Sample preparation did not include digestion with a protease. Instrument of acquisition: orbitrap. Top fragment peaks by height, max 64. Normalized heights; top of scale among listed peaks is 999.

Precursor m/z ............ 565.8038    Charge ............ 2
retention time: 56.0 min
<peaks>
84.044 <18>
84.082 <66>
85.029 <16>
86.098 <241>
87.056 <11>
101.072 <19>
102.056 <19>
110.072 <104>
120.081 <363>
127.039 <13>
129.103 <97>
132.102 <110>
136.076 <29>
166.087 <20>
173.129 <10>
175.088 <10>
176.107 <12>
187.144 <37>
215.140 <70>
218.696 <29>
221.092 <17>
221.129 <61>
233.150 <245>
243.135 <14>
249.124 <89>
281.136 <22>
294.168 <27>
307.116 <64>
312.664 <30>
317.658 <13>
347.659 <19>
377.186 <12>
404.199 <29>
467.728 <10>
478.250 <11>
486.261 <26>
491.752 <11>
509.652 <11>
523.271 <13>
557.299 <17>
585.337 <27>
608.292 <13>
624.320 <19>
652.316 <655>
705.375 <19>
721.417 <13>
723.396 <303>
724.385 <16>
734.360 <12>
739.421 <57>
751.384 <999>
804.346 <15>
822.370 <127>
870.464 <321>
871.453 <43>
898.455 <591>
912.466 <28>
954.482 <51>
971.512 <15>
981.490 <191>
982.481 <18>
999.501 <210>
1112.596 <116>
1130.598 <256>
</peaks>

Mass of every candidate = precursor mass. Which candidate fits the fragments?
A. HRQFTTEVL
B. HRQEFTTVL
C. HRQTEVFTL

Candidate C. Matched b and y ions per candidate: 3 for A, 3 for B and 8 for C.

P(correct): 0.99
Annotated peaks:
m/z 132.102: y1
m/z 233.150: y2
m/z 294.168: b2
m/z 523.271: b4
m/z 652.316: b5
m/z 751.384: b6
m/z 898.455: b7
m/z 999.501: b8
m/z 215.140: y2-H2O
m/z 317.658: b5-H2O^2+
m/z 734.360: b6-NH3
m/z 981.490: b8-H2O
m/z 982.481: b8-NH3
m/z 624.320: a5
m/z 723.396: a6
m/z 870.464: a7
m/z 971.512: a8
m/z 1130.598: precursor
m/z 221.129: internal FT-CO
m/z 249.124: internal FT
m/z 84.044: imm. E-H2O
m/z 86.098: imm. L/I
m/z 101.072: imm. Q
m/z 102.056: imm. E
m/z 110.072: imm. H
m/z 120.081: imm. F